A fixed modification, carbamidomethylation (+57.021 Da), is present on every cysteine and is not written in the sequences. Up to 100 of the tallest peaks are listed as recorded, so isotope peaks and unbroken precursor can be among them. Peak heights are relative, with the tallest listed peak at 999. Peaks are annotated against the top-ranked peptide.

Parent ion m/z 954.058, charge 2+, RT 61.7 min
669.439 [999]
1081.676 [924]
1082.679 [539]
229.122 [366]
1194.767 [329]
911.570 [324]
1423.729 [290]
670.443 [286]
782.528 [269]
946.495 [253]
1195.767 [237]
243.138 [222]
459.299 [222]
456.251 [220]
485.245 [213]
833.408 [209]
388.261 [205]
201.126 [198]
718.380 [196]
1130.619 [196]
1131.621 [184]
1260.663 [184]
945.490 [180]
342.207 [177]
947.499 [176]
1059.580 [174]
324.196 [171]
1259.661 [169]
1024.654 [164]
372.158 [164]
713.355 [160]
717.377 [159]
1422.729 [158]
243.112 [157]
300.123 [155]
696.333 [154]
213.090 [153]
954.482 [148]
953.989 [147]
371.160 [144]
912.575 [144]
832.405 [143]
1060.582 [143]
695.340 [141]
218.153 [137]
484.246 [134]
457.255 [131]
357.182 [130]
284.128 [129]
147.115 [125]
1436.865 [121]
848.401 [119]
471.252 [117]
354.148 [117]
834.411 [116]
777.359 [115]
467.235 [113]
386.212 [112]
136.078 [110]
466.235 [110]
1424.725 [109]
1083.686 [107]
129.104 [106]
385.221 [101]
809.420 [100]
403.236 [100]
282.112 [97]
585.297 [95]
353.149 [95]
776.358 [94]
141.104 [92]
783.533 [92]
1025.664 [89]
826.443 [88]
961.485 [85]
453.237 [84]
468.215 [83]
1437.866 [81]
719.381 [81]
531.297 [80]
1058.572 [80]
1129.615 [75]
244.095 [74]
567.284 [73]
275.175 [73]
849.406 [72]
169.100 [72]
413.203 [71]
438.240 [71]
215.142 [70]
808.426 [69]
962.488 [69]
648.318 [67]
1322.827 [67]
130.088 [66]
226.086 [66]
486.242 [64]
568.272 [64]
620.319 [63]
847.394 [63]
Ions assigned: 147.115 y1 +K, 218.153 y2 +A, 388.261 y4 +GL, 459.299 y5 +A, 669.439 y7 +PI, 782.528 y8 +I, 911.570 y9 +E, 1024.654 y10 +L, 1081.676 y11 +G, 1194.767 y12 +L, 1322.827 y13 +Q, 1436.865 y14 +N, 229.122 b2 +EV, 342.207 b3 +L, 471.252 b4 +E, 585.297 b5 +N, 713.355 b6 +Q, 826.443 b7 +L, 129.104 y1-18, 130.088 y1-17, 324.196 b3-18, 453.237 b4-18, 567.284 b5-18, 568.272 b5-17, 695.340 b6-18, 696.333 b6-17, 808.426 b7-18, 809.420 b7-17, 201.126 a2, 215.142 int. LE-28, 226.086 int. EN-18, 243.112 int. NQ, 243.138 int. LE, 244.095 int. EN, 354.148 int. ENQ-18, 357.182 int. LEN, 372.158 int. ENQ, 456.251 int. VLEN, 485.245 int. LENQ, 457.255 int. VLEN isotope, 670.443 y7 isotope, 783.533 y8 isotope, 912.575 y9 isotope, 1025.664 y10 isotope, 1082.679 y11 isotope, 1083.686 y11 2nd isotope, 1195.767 y12 isotope, 1437.866 y14 isotope
Call: EVLENQLGLEIPIAGLAK
Probability correct: 99%
Mods: none; Elemental formula: C86H147N21O27; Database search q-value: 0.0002; Protein match: UvrABC system protein C (uvrC, A0A2R8A1T7); Residues: 464-481; Neutral mass: 1906.101 Da; Residues whose order the peaks leave open: E1-V2, P12-I13, G15-L16
Further peaks fit a co-eluting peptide: APDSLYEAIIDWQQQK, 2+, precursor 952.99. Ions: 169.100 b2, 275.175 y2, 284.128 b3, 371.160 b4, 403.236 y3, 484.246 b5, 531.297 y4, 717.377 y5, 776.358 b7, 832.405 y6, 847.394 b8, 945.490 y7, 1058.572 y8, 1129.615 y9

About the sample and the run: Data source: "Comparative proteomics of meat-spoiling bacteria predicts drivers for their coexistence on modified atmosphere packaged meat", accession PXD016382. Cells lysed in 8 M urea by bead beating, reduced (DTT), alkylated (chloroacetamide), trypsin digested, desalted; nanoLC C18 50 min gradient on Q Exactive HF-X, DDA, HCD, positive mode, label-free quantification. Recorded for this sample: material: bacterial cells; medium: meat simulation medium; time: exponential growth phase. Peptides were produced with trypsin as the protease. Run on Q Exactive HF-X, fragmented with HCD.